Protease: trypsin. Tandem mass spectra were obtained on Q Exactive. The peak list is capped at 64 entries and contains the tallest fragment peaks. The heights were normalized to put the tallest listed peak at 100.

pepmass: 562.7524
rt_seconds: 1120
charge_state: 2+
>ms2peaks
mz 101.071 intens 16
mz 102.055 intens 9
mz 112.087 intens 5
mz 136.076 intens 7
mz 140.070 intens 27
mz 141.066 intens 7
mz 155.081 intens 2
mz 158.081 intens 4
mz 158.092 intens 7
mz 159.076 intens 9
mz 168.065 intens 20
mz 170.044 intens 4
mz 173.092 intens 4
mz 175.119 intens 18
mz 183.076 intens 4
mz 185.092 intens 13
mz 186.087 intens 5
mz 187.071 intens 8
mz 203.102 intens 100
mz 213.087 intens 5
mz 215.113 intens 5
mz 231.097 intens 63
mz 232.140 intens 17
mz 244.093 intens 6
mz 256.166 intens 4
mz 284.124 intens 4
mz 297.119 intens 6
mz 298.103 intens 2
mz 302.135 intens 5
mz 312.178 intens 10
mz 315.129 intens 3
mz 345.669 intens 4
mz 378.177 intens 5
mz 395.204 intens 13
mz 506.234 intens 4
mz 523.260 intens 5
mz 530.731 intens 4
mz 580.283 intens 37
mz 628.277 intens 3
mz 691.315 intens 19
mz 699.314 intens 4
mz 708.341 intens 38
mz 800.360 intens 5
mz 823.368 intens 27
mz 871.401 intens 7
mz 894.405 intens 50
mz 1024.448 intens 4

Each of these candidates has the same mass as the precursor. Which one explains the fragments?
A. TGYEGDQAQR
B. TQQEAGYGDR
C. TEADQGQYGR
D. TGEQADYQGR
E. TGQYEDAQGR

C. How many b and y ions match? 2 for A, 1 for B, 10 for C, 4 for D and 3 for E.

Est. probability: 99%
Matched peaks:
ion	m/z
imm Q	101.071
imm E	102.055
imm R-NH3	112.087
imm Y	136.076
y1-NH3	158.092
int AD-CO	159.076
y1	175.119
int QG	186.087
int AD	187.071
a2	203.102
b2-H2O	213.087
y2-NH3	215.113
b2	231.097
y2	232.140
int DQ	244.093
b3-H2O	284.124
b3	302.135
int ADQ	315.129
y3-NH3	378.177
y3	395.204
y4-NH3	506.234
y4	523.260
y5	580.283
y6-NH3	691.315
y6	708.341
y7	823.368
y8	894.405